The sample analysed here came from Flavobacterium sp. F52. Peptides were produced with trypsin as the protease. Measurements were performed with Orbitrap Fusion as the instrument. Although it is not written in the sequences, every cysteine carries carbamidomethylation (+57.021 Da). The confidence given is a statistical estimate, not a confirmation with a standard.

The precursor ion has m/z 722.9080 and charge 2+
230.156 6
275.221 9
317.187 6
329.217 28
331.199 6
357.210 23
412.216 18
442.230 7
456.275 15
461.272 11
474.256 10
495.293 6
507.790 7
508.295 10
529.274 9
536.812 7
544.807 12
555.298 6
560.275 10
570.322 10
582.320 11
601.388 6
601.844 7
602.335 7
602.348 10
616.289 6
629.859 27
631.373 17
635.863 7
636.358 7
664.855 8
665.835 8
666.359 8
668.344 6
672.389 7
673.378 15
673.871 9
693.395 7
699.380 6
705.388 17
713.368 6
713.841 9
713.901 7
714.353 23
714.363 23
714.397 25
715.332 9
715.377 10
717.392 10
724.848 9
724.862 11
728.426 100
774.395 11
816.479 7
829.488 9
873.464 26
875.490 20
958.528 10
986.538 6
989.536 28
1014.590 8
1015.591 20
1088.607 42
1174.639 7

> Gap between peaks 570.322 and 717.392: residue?
Observed difference: 147.070. Matching residue: phenylalanine (F). Residue mass: 147.068.

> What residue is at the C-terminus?
Lysine (K).

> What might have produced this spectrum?
VSGIVNFPGLADKK, 99%

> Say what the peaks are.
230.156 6 unknown
275.221 9 unknown
317.187 6 unknown
329.217 28 a4
331.199 6 unknown
357.210 23 b4
412.216 18 unknown
442.230 7 unknown
456.275 15 b5
461.272 11 y4
474.256 10 unknown
495.293 6 unknown
507.790 7 unknown
508.295 10 unknown
529.274 9 unknown
536.812 7 unknown
544.807 12 y10++
555.298 6 unknown
560.275 10 unknown
570.322 10 b6
582.320 11 int. PGLADK
601.388 6 unknown
601.844 7 unknown
602.335 7 unknown
602.348 10 unknown
616.289 6 unknown
629.859 27 y12++
631.373 17 y6
635.863 7 unknown
636.358 7 unknown
664.855 8 y13-NH3++
665.835 8 unknown
666.359 8 unknown
668.344 6 unknown
672.389 7 unknown
673.378 15 y13++
673.871 9 unknown
693.395 7 unknown
699.380 6 b7-H2O
705.388 17 unknown
713.368 6 unknown
713.841 9 unknown
713.901 7 precursor-H2O++
714.353 23 unknown
714.363 23 unknown
714.397 25 precursor-NH3++
715.332 9 unknown
715.377 10 unknown
717.392 10 b7
724.848 9 unknown
724.862 11 unknown
728.426 100 y7
774.395 11 unknown
816.479 7 unknown
829.488 9 unknown
873.464 26 unknown
875.490 20 y8
958.528 10 unknown
986.538 6 unknown
989.536 28 y9
1014.590 8 unknown
1015.591 20 unknown
1088.607 42 y10
1174.639 7 unknown

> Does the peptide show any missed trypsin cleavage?
Yes; the enzyme missed 1, after K13.

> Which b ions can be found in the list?
b4, b5, b6 and b7.